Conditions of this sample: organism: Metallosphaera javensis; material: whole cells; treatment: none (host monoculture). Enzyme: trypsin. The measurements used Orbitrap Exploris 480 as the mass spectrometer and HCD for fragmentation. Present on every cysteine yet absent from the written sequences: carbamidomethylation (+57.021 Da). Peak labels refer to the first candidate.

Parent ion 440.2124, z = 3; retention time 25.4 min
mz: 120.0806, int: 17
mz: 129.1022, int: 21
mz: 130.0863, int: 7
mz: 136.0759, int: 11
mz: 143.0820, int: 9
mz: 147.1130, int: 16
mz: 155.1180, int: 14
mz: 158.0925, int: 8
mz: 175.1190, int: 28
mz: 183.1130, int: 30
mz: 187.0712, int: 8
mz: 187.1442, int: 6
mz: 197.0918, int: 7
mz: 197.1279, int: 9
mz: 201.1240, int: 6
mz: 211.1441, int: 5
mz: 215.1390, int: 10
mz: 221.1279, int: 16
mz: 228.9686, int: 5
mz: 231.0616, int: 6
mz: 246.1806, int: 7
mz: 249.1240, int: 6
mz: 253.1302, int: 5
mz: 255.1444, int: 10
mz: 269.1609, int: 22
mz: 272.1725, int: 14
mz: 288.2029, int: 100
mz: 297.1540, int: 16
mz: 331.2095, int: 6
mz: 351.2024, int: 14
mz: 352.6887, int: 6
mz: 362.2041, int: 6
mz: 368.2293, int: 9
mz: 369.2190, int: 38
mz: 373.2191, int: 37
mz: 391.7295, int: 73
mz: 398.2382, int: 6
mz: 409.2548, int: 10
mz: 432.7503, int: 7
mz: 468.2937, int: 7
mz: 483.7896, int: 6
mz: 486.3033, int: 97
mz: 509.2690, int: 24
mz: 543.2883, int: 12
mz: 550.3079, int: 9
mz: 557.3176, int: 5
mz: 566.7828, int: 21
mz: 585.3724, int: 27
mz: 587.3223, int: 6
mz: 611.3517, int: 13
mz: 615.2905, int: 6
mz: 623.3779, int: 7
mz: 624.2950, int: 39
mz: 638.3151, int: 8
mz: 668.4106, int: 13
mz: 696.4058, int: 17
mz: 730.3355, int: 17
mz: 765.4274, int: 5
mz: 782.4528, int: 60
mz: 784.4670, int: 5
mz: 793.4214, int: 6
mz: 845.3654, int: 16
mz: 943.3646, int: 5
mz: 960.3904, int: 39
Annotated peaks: {"175.12": "y1 +R", "288.20": "y2 +L", "509.27": "y8 2+", "566.78": "y9 2+ +D", "624.30": "y10 2+ +D", "187.07": "b2 +AD", "158.09": "y1-NH3", "615.29": "y10-H2O 2+"}
Proposed peptides:
#1 ADDSLREEDLR (confidence 99%)
Precursor mass error: -0.5 ppm | Bond coverage: 5 of 10 | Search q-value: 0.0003 | Order taken from the database: S4-D9